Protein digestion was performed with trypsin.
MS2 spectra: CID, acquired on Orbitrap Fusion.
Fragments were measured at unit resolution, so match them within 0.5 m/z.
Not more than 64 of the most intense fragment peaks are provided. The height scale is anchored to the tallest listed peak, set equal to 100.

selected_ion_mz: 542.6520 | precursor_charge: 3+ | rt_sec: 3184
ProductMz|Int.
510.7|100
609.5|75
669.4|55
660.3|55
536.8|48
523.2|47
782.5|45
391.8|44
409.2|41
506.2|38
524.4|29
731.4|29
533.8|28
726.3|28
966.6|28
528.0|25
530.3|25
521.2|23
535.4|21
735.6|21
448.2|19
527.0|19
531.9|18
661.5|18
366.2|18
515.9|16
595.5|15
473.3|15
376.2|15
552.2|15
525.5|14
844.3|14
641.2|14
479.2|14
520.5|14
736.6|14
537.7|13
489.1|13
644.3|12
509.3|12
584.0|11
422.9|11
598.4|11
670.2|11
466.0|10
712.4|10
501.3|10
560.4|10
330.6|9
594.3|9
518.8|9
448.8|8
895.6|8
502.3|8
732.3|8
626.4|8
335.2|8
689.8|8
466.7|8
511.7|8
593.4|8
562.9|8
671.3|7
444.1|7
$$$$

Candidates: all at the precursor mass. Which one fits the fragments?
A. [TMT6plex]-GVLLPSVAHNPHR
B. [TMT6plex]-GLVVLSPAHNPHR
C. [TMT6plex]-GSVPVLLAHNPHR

[TMT6plex]-GSVPVLLAHNPHR, labeled C.

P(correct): 0.99
Fragment annotation: 609.5 b10++, 669.4 b5, 660.3 y5, 536.8 prec-H2O+++, 523.2 y4, 782.5 b6, 391.8 b6++, 409.2 y3, 506.2 y4-NH3, 731.4 y6, 726.3 b12++, 966.6 b8, 366.2 y6++, 473.3 b3, 422.9 y7++, 670.2 b5 isotope, 895.6 b7, 732.3 y6 isotope, 335.2 b5++